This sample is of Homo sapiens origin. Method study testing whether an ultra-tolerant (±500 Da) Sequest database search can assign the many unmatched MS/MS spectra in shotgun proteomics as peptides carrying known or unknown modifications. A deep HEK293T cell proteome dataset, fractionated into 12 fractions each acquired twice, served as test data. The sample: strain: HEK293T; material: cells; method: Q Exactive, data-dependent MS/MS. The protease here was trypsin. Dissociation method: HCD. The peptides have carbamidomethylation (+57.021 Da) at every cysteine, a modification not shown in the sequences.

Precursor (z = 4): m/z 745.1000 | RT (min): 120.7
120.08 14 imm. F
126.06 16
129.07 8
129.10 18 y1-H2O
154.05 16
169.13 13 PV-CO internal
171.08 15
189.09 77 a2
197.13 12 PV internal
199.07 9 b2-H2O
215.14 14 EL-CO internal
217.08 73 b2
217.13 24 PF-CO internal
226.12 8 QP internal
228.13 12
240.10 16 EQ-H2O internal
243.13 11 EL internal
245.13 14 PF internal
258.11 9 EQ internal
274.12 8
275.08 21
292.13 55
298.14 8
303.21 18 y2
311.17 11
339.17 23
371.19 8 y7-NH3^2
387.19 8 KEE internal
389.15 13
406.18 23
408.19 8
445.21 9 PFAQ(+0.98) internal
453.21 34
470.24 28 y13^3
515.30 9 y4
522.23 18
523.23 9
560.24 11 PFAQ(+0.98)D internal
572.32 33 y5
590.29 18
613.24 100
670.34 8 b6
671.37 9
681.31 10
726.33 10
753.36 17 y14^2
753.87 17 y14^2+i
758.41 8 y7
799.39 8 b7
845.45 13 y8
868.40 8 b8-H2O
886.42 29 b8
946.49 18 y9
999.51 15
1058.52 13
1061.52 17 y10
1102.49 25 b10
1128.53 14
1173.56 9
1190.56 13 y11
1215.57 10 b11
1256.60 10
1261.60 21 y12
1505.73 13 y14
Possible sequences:
1) SEPVKEESSELEQPFAQ(+0.98)DTSSVGPDRK (90%)
Modified residues: deamidation on Q17; Chemical formula: C125H197N33O51; Theoretical neutral mass: 2976.3836 Da; Precursor error: -4.3 ppm; Cleavages seen: 17 of 26; Order taken from the database: S1-E2, P3-E6, S9-E10, E12-Q13, S21-V22, P24-D25, R26-K27